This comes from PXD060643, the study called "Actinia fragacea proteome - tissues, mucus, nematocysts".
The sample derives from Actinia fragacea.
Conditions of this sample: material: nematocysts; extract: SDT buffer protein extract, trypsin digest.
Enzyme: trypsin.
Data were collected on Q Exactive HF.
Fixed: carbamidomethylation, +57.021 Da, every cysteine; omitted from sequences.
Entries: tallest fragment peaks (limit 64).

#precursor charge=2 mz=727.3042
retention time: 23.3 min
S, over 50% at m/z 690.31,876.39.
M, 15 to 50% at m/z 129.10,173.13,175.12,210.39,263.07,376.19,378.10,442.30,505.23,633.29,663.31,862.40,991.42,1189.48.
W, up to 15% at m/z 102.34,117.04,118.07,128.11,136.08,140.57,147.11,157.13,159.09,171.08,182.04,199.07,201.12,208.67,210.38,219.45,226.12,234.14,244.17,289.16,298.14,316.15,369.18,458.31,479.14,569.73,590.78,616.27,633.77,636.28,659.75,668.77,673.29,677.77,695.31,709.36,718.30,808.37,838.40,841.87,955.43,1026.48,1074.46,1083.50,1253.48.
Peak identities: [(175.12, "y1 +R"), (289.16, "y2 +N"), (376.19, "y3 +S"), (505.23, "y4 +E"), (633.29, "y5 +Q"), (690.31, "y6 +G"), (876.39, "y7 +W"), (991.42, "y8 +D"), (569.73, "y9++ +M[Oxidation]"), (1253.48, "y10 +D"), (677.77, "y11++ +T"), (201.12, "b2 +VT"), (316.15, "b3 +D"), (616.27, "y5-NH3"), (673.29, "y6-NH3"), (1074.46, "y9-CH4SO"), (1189.48, "y10-CH4SO"), (668.77, "y11-H2O++"), (298.14, "b3-H2O"), (173.13, "a2"), (695.31, "p-CH4SO++"), (718.30, "p-H2O++"), (263.07, "internal DM[Oxidation]"), (378.10, "internal DM[Oxidation]D"), (479.14, "internal TDM[Oxidation]D"), (159.09, "W immonium")]
Ranking:
#1 VTDM[Oxidation]DWGQESNR (very high)
PTMs: oxidation on M4; Calculated monoisotopic mass: 1452.5940 Da; Protein match: Actin-related protein 2/3 complex subunit (LOC116291185, A0A6P8HNC4); Residues: 58-69; Measured neutral mass: 1452.594 Da; Stretches of unproven order: none